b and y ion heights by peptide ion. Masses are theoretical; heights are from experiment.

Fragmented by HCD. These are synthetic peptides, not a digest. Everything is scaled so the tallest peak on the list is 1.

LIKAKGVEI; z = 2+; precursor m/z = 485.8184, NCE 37
132.1019 <0.30> [y_1]
227.1754 <0.17> [b_2]
261.1445 <0.05> [y_2]
355.2704 <0.02> [b_3]
372.7343 <0.14> [y_7++]
417.2344 <0.01> [y_4]
420.2711 <0.02> [b_8++]
426.3075 <0.09> [b_4]
429.2764 <0.10> [y_8++]
545.3293 <0.37> [y_5]
554.4025 <0.01> [b_5]
611.4239 <0.05> [b_6]
616.3665 <0.39> [y_6]
710.4923 <0.04> [b_7]
744.4614 <1.00> [y_7]
839.5349 <0.06> [b_8]
857.5455 <0.15> [y_8]

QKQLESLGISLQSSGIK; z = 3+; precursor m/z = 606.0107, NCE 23
147.1128 <0.08> [y_1]
317.2183 <0.05> [y_3]
357.6927 <0.03> [b_6++]
366.7162 <0.06> [y_7++]
404.2504 <0.07> [y_4]
410.2322 <0.17> [y_8++]
414.2347 <0.09> [b_7++]
442.7455 <0.21> [b_8++]
466.7742 <0.11> [y_9++]
491.2824 <0.24> [y_5]
495.2849 <0.09> [y_10++]
498.3035 <0.02> [b_4]
499.2875 <0.24> [b_9++]
542.8035 <0.16> [b_10++]
551.8270 <0.05> [y_11++]
595.3430 <0.04> [y_12++]
599.3455 <0.05> [b_11++]
619.3409 <0.50> [y_6]
627.3461 <0.04> [b_5]
663.3748 <0.05> [b_12++]
706.8908 <0.02> [b_13++]
714.3781 <0.07> [b_6]
732.4250 <0.32> [y_7]
778.9175 <0.03> [b_15++]
819.4570 <1.00> [y_8]
827.4622 <0.08> [b_7]
835.4596 <0.03> [b_16++]
884.4836 <0.29> [b_8]
932.5411 <0.13> [y_9]
989.5626 <0.35> [y_10]
997.5677 <0.09> [b_9]
1084.5997 <0.03> [b_10]

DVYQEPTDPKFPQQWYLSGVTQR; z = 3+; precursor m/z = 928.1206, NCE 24
215.1026 <0.09> [b_2]
378.1660 <0.10> [b_3]
404.2252 <0.04> [y_3]
506.2245 <0.12> [b_4]
560.3151 <0.07> [y_5]
635.2672 <0.29> [b_5]
647.3471 <0.21> [y_6]
660.8090 <0.02> [b_11++]
731.8755 <0.08> [y_12++]
760.4312 <0.12> [y_7]
773.3646 <0.02> [b_13++]
837.3939 <0.03> [b_14++]
917.9836 <0.59> [y_15++]
923.4945 <0.17> [y_8]
930.4336 <0.06> [b_15++]
948.3945 <0.03> [b_8]
975.4971 <0.03> [y_16++]
1011.9653 <0.04> [b_16++]
1068.5073 <0.03> [b_17++]
1074.5472 <1.00> [y_18++]
1109.5739 <0.09> [y_9]
1139.0686 <0.27> [y_19++]
1203.0979 <0.05> [y_20++]
1237.6324 <0.06> [y_10]
1284.6295 <0.02> [y_21++]
1320.6107 <0.04> [b_11]
1462.7438 <0.06> [y_12]
1609.8121 <0.02> [y_13]

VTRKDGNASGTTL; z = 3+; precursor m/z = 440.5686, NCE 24
132.1019 <1.00> [y_1]
201.1234 <0.04> [b_2]
233.1496 <0.30> [y_2]
357.2245 <0.02> [b_3]
421.7276 <0.04> [b_8++]
465.2436 <0.05> [b_9++]
493.7543 <0.12> [b_10++]
544.2782 <0.49> [b_11++]
594.8020 <0.88> [b_12++]
771.4108 <0.02> [b_7]
842.4479 <0.03> [b_8]

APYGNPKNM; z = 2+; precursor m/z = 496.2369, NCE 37
150.0583 <0.34> [y_1]
169.0972 <0.63> [b_2]
264.1013 <0.39> [y_2]
332.1605 <0.04> [b_3]
389.1819 <0.07> [b_4]
392.1962 <0.16> [y_3]
460.7184 <0.19> [y_8++]
489.2490 <1.00> [y_4]
503.2249 <0.20> [b_5]
603.2919 <0.08> [y_5]
660.3134 <0.33> [y_6]
728.3726 <0.07> [b_7]
823.3767 <0.49> [y_7]
920.4294 <0.07> [y_8]

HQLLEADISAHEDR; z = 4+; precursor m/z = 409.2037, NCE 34
175.1190 <0.43> [y_1]
266.1248 <0.75> [b_2]
278.6273 <0.41> [y_4++]
290.1459 <0.21> [y_2]
314.1459 <0.13> [y_5++]
357.6619 <0.49> [y_6++]
379.2088 <1.00> [b_3]
414.2039 <0.27> [y_7++]
419.1885 <0.30> [y_3]
471.7174 <0.16> [y_8++]
492.2929 <0.32> [b_4]
507.2360 <0.14> [y_9++]
556.2474 <0.43> [y_4]
621.3355 <0.14> [b_5]
627.2845 <0.38> [y_5]
714.3165 <0.98> [y_6]
827.4006 <0.10> [y_7]
942.4276 <0.06> [y_8]

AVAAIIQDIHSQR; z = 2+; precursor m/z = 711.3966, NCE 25
171.1128 <0.25> [b_2]
242.1499 <0.50> [b_3]
313.1870 <1.00> [b_4]
390.2096 <0.42> [y_3]
426.2711 <0.67> [b_5]
498.7647 <0.17> [y_8++]
527.2685 <0.33> [y_4]
539.3552 <0.17> [b_6]
555.3067 <0.25> [y_9++]
590.8253 <0.33> [y_10++]
626.3439 <0.75> [y_11++]
640.3525 <0.25> [y_5]
755.3795 <0.33> [y_6]
883.4380 <0.58> [y_7]
996.5221 <0.75> [y_8]
1032.5836 <0.08> [b_10]
1109.6062 <0.25> [y_9]
1251.6804 <0.08> [y_11]

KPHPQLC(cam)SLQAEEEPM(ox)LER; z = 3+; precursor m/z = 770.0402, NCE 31
175.1190 <0.14> [y_1]
209.1264 <0.16> [y_3++]
226.1550 <0.91> [b_2]
304.1616 <0.08> [y_2]
331.1705 <0.34> [y_5++]
351.2083 <0.05> [b_6++]
363.2139 <0.23> [b_3]
417.2456 <0.11> [y_3]
431.2236 <0.07> [b_7++]
474.7396 <0.21> [b_8++]
531.2817 <0.24> [b_9++]
564.2810 <0.06> [y_4]
588.3253 <0.07> [b_5]
595.3110 <0.39> [b_10++]
630.8295 <0.34> [b_11++]
661.3338 <1.00> [y_5]
695.3508 <0.20> [b_12++]
701.4093 <0.14> [b_6]
724.3403 <0.01> [y_12++]
759.8721 <0.11> [b_13++]
790.3763 <0.34> [y_6]
824.3934 <0.08> [b_14++]
861.4399 <0.10> [b_7]
919.4189 <0.53> [y_7]
946.4375 <0.02> [b_16++]
948.4720 <0.25> [b_8]
973.4533 <0.02> [y_16++]
1041.9828 <0.08> [y_17++]
1048.4615 <0.43> [y_8]
1061.5560 <0.36> [b_9]
1119.4987 <0.52> [y_9]
1189.6146 <0.15> [b_10]
1247.5573 <0.15> [y_10]
1260.6517 <0.08> [b_11]
1389.6943 <0.02> [b_12]
1647.7795 <0.01> [b_14]

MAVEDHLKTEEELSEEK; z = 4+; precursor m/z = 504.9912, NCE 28
147.1128 <0.15> [y_1]
203.0849 <0.14> [b_2]
203.1026 <0.02> [y_3++]
276.1554 <0.24> [y_2]
302.1533 <0.01> [b_3]
303.1607 <0.02> [y_5++]
405.1980 <0.04> [y_3]
471.5503 <0.01> [b_12+++]
491.2473 <0.06> [y_12+++]
492.2300 <0.47> [y_4]
529.5897 <0.05> [y_13+++]
572.6039 <0.12> [y_14+++]
577.7792 <0.02> [b_10++]
605.3141 <0.25> [y_5]
605.6266 <0.61> [y_15+++]
611.2959 <0.09> [y_10++]
629.3057 <1.00> [y_16+++]
642.3005 <0.06> [b_11++]
667.8380 <0.04> [y_11++]
706.8218 <0.09> [b_12++]
734.3567 <0.10> [y_6]
736.3674 <0.10> [y_12++]
763.3638 <0.02> [b_13++]
793.8809 <0.12> [y_13++]
806.8798 <0.01> [b_14++]
858.4022 <0.37> [y_14++]
863.3993 <0.08> [y_7]
992.4418 <0.02> [y_8]
1093.4895 <0.06> [y_9]

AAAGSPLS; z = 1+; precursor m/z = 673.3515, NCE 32
143.0815 <0.05> [b_2]
214.1186 <0.04> [b_3]
219.1339 <0.08> [y_2]
271.1401 <0.03> [b_4]
316.1867 <1.00> [y_3]
358.1721 <0.09> [b_5]
403.2187 <0.10> [y_4]
455.2249 <0.04> [b_6]
460.2402 <0.02> [y_5]
531.2773 <0.02> [y_6]
568.3090 <0.04> [b_7]

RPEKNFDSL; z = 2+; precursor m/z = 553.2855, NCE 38
132.1019 <0.68> [y_1]
219.1339 <0.91> [y_2]
254.1611 <0.73> [b_2]
313.1745 <0.23> [b_5++]
383.2037 <0.84> [b_3]
386.7086 <0.45> [b_6++]
426.7085 <0.16> [y_7++]
444.2221 <0.73> [b_7++]
487.7382 <0.36> [b_8++]
511.2987 <0.76> [b_4]
625.3416 <0.88> [b_5]
772.4100 <0.63> [b_6]
852.4098 <0.06> [y_7]
887.4370 <1.00> [b_7]
949.4625 <0.05> [y_8]
974.4690 <0.17> [b_8]